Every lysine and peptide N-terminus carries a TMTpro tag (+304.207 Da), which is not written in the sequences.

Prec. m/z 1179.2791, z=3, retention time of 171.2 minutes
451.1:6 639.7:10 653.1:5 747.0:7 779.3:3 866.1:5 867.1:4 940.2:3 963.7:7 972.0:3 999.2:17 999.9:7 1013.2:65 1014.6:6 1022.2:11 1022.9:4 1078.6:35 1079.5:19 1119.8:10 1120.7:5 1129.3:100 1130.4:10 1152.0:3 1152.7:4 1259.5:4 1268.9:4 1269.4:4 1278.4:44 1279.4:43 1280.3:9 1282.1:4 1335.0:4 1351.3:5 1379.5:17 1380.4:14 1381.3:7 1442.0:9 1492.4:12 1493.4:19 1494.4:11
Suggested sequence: NM[Oxidation]VNGYPGQIVYGETVLTPSDINVSDK via the M+1 peak
Reliability: high
Could also be: none
Modifications: oxidation on M2; Theoretical neutral mass: 3533.8209 Da; Matched intensity: 68%; Cleavages seen: 9 of 26; Measured neutral mass: 3534.815 Da (M+1 peak)
Matched peaks:
ion	m/z
y1	451.1
y3	653.1
y5	866.1
y9	1278.4
y9(2+)	639.7
y10	1379.5
y11	1492.4
b4	779.3
b6	999.2
b11	1493.4
b16(2+)	1022.2
b17(2+)	1078.6
b18(2+)	1129.3
b22(2+)	1335.0
b24(2+)	1442.0
y21-H2O(2+)	1259.5
b18-H2O(2+)	1119.8
b21-H2O(2+)	1269.4
y9 13C	1279.4
y10 13C	1380.4
b11 13C	1494.4

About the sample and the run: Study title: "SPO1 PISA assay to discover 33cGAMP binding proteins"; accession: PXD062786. Species: Bacillus phage SPO1. Conditions of this sample: material: phage-infected cell lysate; extract: soluble protein after heat treatment (PISA); multiplexed conditions: buffer control, 3′3′-cGAMP 200 µM, 3′3′-cGG 200 µM; heat gradient 48–58 °C. Proteins were subjected to digestion with trypsin. Which instrument and fragmentation? Orbitrap Eclipse and CID. Expect fragment mass errors of up to 0.5 m/z.